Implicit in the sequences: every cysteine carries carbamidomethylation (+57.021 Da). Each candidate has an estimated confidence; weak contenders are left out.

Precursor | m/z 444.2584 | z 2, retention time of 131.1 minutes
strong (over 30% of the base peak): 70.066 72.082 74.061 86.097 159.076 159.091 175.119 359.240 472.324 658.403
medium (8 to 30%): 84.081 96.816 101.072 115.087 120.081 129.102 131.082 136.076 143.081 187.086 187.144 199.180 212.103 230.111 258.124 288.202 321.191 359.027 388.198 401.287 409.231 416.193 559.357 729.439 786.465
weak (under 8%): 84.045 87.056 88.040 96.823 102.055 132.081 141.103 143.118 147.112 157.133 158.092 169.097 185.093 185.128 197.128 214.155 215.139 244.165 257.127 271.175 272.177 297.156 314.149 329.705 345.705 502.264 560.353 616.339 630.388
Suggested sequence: TGAWIALR
Conf.: 99%
Next best: none
PTMs: none
Mass error: -0.3 ppm
Backbone bonds with an ion: 7 of 7
Neutral mass: 886.502 Da
Termini: one end was not made by the enzyme
Residues the ladder does not order: none
Peak labels: a1 (74.061); immonium L/I (86.097); a2 (131.082); internal-IA-CO (157.133); y1-NH3 (158.092); b2 (159.076); immonium W (159.091); y1 (175.119); internal-IA (185.128); b3-H2O (212.103); b3 (230.111); internal-AW (258.124); y2-NH3 (271.175); y2 (288.202); y5-NH3²⁺ (321.191); y5²⁺ (329.705); y3 (359.240); a4 (388.198); b4 (416.193); y4 (472.324); y5 (658.403); y6 (729.439); y7 (786.465)

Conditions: The digestion used trypsin. Run on Q Exactive, fragmented with HCD.